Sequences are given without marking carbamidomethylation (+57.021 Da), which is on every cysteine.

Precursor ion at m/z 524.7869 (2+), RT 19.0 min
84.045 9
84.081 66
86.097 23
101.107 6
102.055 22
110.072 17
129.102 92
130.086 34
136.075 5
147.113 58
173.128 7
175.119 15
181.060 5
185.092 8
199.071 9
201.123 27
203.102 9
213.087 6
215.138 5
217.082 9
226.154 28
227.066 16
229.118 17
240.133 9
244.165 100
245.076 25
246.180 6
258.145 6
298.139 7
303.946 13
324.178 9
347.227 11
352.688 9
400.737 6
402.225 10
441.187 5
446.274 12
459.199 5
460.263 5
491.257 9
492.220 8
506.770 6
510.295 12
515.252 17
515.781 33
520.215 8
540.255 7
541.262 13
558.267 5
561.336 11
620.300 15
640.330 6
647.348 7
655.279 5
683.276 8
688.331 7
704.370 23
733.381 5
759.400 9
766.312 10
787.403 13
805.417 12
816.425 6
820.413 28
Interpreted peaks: 84.045 -> immonium E-H2O, 84.081 -> immonium K-NH3, 101.107 -> immonium K, 102.055 -> a1, 129.102 -> y1-H2O, 130.086 -> y1-NH3, 147.113 -> y1, 203.102 -> a2, 213.087 -> b2-H2O, 226.154 -> y2-H2O, 244.165 -> y2, 400.737 -> y7-H2O^2, 446.274 -> int(KAFV), 460.263 -> y8^2, 515.781 -> p-H2O^2, 541.262 -> b5-H2O, 561.336 -> y5, 688.331 -> b6-H2O, 787.403 -> b7-H2O, 805.417 -> b7
Putative peptide: ETEKAFVPK 99%
Modifications: none; Precursor error: -0.8 ppm; Share of listed intensity explained: 54%; Bond coverage: 4 of 8; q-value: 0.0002; Protein match: Titin (Ttn, A2ASS6); Taxon: Mus musculus; Observed mass: 1047.559 Da
Further peaks fit a co-eluting peptide: EDVGHYTVK (2+), giving 245.076 -> b2, 246.180 -> y2, 347.227 -> y3, 510.295 -> y4, 647.348 -> y5, 704.370 -> y6

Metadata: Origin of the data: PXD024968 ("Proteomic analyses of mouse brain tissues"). Organism: Mus musculus. For digestion, trypsin was used. Acquisition: HCD on Q Exactive HF.